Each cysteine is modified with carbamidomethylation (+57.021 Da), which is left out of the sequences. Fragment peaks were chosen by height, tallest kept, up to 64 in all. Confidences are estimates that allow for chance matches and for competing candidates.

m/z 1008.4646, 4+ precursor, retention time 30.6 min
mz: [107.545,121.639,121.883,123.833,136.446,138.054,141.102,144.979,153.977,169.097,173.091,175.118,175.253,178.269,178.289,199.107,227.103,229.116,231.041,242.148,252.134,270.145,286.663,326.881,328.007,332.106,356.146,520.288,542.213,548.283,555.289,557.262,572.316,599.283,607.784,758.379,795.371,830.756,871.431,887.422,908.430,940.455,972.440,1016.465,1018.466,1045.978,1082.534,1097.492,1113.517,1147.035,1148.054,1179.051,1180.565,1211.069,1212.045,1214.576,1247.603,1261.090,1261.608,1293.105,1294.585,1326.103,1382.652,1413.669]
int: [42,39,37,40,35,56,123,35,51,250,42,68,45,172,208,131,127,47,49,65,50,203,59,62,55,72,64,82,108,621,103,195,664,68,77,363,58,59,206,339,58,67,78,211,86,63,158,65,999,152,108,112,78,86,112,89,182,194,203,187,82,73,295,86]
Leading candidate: RYVEPPEM[+15.9949]IGPM[+15.9949]RPEQFSDEVEPATPEEGEPATQR
Estimated probability: 90%
Molecular formula: C172H264N46O62S2; Precursor error: -1.7 ppm; Explained intensity: 62%; Backbone bonds with an ion: 11 of 34; Observed mass: 4029.829 Da
Identified fragments: y10 = 1113.52; y5 = 572.32; b4 = 548.28; y7 = 758.38; y8 = 887.42; y13 = 1382.65; int PA = 169.10; y9 = 1016.47; b7 = 871.43; int PAT = 270.15; y10(2+) = 557.26; int TP = 199.11; int EP = 227.10; int PA-CO = 141.10; int PEEGE = 542.21; y5-NH3 = 555.29; b8 = 1018.47; a4 = 520.29; y11(2+) = 607.78; int SDE = 332.11; y1 = 175.12; int PEE = 356.15; y5(2+) = 286.66; int PAT-H2O = 252.13; int VE = 229.12; int AT = 173.09

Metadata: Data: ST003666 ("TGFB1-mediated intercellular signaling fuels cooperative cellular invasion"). Species sampled: Homo sapiens. Sample conditions: material: conditioned medium; strain: follower subpopulation. Proteins were subjected to digestion with trypsin. MS/MS on Thermo Orbitrap Fusion Lumos Tribrid, fragmentation by HCD.